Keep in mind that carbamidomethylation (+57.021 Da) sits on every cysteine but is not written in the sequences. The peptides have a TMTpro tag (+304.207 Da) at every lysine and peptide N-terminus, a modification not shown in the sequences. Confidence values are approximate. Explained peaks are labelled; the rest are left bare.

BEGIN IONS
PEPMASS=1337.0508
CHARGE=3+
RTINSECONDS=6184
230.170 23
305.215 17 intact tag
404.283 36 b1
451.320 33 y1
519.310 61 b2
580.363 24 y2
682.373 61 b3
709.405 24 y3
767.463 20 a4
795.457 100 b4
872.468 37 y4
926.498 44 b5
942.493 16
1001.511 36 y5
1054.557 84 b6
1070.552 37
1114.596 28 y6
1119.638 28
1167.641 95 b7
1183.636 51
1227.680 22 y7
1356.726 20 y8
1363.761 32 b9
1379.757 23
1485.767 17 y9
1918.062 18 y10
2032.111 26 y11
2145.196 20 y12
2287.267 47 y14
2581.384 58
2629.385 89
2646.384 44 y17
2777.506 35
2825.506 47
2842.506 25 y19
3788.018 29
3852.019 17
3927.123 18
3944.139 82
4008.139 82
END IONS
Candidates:
  VDYIMQLPVPM[+15.9949]DAALNKEELLEYEEK, 90%
  VDYIM[+15.9949]QLPVPMDAALNKEELLEYEEK, 5%
The fragments leave the site open.
Formula: C162[13C]21H293N33[15N]6O55S2; Monoisotopic mass: 4008.1297 Da; Precursor mass error: +0.2 ppm; Intensity explained: 60%; Cleavages seen: 21 of 25; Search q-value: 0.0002; Species: Rattus norvegicus; Observed mass: 4008.131 Da; Order not shown by the fragments: P8-V9, P10-D12

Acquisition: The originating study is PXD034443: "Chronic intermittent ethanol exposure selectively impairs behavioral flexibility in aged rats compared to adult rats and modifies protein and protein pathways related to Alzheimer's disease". In terms of species, the sample is from Rattus norvegicus. Sample conditions: material: hippocampus; time: young adult (8 weeks old at start); tmt mix: ethanol gavage and water gavage rats; fraction: 5. Digestion enzyme: trypsin. Acquisition was done on Q Exactive HF.